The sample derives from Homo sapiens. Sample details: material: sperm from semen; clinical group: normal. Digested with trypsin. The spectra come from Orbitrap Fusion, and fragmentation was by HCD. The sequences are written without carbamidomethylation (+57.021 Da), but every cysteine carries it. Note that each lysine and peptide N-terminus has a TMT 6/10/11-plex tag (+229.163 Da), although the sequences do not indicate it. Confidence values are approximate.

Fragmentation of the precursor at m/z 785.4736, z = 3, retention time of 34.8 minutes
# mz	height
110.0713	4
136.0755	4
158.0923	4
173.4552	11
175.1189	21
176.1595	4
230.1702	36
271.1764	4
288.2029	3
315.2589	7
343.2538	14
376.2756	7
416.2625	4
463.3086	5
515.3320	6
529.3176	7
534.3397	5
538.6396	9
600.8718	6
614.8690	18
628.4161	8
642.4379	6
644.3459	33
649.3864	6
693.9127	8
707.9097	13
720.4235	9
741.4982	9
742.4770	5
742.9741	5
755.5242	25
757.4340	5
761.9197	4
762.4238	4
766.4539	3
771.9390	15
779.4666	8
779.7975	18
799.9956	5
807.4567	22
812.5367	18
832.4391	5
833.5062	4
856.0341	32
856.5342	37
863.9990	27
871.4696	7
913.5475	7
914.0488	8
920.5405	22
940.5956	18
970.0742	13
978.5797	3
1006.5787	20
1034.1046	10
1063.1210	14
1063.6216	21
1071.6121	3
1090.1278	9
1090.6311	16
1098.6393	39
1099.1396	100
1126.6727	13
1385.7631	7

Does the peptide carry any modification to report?
No, there is none to report.

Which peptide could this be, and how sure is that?
LGEDLNKWQALLVQIR
Confidence in the match: 0.99
Close rivals: none

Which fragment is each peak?
y1 (175.12); y2 (288.20); y3 (416.26); y4 (515.33); y5 (628.42); y6 (741.50); y7 (812.54); y8 (940.60); y9 (1126.67); y10++ (742.48); y12++ (856.03); y13++ (913.55); y15++ (1006.58); b1 (343.25); b3 (529.32); b4 (644.35); b5 (757.43); b6 (871.47); b7++ (614.87); b8++ (707.91); b9++ (771.94); b10++ (807.46); b11++ (864.00); b12++ (920.54); b13++ (970.07); b14++ (1034.10); y1-NH3 (158.09); y2-NH3 (271.18); a1 (315.26); p-H2O+++ (779.47); p-NH3+++ (779.80); whole tag (230.17); y10++ iso1 (742.97); y12++ iso1 (856.53); y13++ iso1 (914.05)

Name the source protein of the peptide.
Cytoplasmic dynein 1 heavy chain 1 (DYNC1H1, Q14204), residues 1072 to 1087.